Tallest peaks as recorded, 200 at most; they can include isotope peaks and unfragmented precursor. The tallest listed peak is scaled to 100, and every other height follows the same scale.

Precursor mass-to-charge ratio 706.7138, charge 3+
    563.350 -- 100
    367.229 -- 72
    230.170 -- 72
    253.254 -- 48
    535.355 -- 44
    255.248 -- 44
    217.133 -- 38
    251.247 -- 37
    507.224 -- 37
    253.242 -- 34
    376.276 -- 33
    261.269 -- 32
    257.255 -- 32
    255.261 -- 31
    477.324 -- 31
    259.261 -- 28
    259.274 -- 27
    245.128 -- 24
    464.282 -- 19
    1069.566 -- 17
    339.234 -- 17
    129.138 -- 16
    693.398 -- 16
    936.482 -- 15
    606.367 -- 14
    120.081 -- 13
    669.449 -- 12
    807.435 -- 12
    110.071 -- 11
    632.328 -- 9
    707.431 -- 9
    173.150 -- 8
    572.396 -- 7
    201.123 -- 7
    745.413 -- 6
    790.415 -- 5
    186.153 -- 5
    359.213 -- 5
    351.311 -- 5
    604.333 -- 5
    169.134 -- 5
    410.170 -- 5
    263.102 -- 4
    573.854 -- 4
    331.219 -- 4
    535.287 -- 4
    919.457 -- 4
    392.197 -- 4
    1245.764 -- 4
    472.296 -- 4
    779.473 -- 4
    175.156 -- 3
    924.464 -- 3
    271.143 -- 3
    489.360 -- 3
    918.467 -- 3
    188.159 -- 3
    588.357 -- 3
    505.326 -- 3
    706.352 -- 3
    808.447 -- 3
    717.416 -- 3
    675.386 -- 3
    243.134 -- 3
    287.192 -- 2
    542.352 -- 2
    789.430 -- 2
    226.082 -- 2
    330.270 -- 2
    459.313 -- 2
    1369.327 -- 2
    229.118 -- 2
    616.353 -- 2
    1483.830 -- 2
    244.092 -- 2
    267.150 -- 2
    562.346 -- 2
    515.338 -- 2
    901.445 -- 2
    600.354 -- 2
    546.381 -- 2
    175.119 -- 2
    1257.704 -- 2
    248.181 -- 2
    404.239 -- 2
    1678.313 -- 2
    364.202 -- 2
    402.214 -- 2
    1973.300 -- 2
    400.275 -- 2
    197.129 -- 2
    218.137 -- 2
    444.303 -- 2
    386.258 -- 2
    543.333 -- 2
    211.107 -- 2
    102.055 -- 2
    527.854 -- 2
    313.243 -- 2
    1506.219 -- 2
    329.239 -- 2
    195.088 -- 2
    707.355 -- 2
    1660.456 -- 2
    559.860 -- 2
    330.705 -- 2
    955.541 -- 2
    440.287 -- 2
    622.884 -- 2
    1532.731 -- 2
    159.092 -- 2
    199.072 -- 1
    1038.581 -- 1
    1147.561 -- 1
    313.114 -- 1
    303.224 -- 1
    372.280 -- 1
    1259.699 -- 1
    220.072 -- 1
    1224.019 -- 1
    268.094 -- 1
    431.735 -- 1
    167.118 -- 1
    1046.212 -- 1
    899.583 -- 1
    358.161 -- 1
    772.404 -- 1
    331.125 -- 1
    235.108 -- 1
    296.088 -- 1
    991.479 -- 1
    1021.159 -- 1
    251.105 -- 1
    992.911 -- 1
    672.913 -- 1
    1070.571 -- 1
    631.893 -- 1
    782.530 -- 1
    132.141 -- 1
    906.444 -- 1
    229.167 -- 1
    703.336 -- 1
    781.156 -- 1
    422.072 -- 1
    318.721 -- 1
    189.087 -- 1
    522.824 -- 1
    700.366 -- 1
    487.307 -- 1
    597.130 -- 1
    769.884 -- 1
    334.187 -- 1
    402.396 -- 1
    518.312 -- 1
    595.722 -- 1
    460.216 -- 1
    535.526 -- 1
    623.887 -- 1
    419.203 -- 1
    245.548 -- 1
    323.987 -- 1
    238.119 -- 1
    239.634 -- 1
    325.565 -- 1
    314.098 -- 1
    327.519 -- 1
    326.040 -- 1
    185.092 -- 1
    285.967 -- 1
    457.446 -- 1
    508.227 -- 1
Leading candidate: [+229.1629]-HPVPFFDIENSETK[+229.1629]
Match probability: 99%
Modified residues: a TMT 6/10/11-plex tag on the N-terminus and a TMT 6/10/11-plex tag on K14
Theoretical neutral mass: 2117.1199 Da
Precursor mass error: -0.2 ppm
From protein: SEA domain-containing protein (MGAL_10B071488, A0A8B6EPR1)
Location: 591-604
Taxon: Mytilus galloprovincialis
Precursor neutral mass: 2117.120 Da
Order taken from the database: F6-D7
Marked peaks: Imm-E at 102.055, Imm-H at 110.071, Imm-F at 120.081, tag reporter at 129.138, whole tag at 230.170, internal ENS-H2O at 313.114, b4++ at 330.705, internal ENS at 331.125, a1 at 339.234, internal DIE at 358.161, b1 at 367.229, y1 at 376.276, internal PFF at 392.197, b5++ at 404.239, internal FFD at 410.170, y2-H2O at 459.313, b2 at 464.282, y2 at 477.324, internal PFFD at 507.224, internal PFFD 13C at 508.227, b7++ at 535.287, a3 at 535.355, b3 at 563.350, y3-H2O at 588.357, y3 at 606.367, y4-H2O at 675.386, y4 at 693.398, y11-NH3++ at 769.884, y5-H2O at 789.430, y5-NH3 at 790.415, y5 at 807.435, y6-H2O at 918.467, y6-NH3 at 919.457, y6 at 936.482, b7 at 1069.566, b7 13C at 1070.571, y8-NH3 at 1147.561
Probably co-isolated: [+229.1629]-ELC[+57.0215]LPPVK[+229.1629] (2+), giving b2 at 472.296, y3 at 572.396, b3 at 632.328, y4 at 669.449, b4 at 745.413, y5 at 782.530, b7 at 1038.581

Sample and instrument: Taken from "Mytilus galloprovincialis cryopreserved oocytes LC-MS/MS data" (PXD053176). Species sampled: Mytilus galloprovincialis. Sample details: material: oocytes; multiplexed conditions: seawater control, DMSO 1.5 M, ethylene glycol 1.5 M, each cryoprotectant with flash freezing or monitored slow freezing; fraction: 5. Digested with trypsin. MS used: LTQ Orbitrap Elite.